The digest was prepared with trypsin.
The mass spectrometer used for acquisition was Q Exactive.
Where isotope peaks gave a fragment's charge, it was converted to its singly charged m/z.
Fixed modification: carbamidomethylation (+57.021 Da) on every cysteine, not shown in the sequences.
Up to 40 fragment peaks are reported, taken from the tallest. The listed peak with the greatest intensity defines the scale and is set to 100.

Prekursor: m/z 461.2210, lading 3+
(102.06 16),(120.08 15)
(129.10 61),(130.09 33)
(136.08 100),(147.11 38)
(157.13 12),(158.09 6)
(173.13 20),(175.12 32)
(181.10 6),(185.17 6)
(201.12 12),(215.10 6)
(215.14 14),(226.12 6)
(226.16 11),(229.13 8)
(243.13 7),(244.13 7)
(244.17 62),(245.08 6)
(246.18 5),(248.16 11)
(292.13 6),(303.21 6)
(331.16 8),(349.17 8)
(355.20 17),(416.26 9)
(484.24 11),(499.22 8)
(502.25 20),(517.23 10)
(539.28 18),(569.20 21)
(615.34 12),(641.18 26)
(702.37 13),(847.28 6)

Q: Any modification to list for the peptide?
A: No modification to report.

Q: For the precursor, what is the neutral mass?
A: The neutral mass is 1380.641 Da, from (m/z − 1.00728) × 3.

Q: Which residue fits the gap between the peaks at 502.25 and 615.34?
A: The match is leucine or isoleucine (L/I): gap 113.09, residue mass 113.08.

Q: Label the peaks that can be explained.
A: 136.08 (imm. Y), 244.17 (y2), 129.10 (y1-H2O), 147.11 (y1), 130.09 (y1-NH3), 502.25 (y4), 173.13 (int. SL-CO), 355.20 (y3-H2O), 102.06 (imm. E), 215.14 (int. LE-CO), 702.37 (y6), 615.34 (y5), 201.12 (int. SL), 226.16 (y2-H2O), 484.24 (y4-H2O), 517.23 (b5), 499.22 (b5-H2O), 243.13 (int. LE), 244.13 (b2), 245.08 (int. DE), 226.12 (b2-H2O)

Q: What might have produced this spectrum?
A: KDEGSYSLEEPK (0.99)

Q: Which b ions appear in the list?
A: b2 and b5.

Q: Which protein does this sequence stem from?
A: Syndecan-1 (SDC1, P18827), residues 281 to 292.

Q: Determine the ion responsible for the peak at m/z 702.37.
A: What appears at m/z 702.37 is y6, namely the last 6 residues (SLEEPK), charge 1+.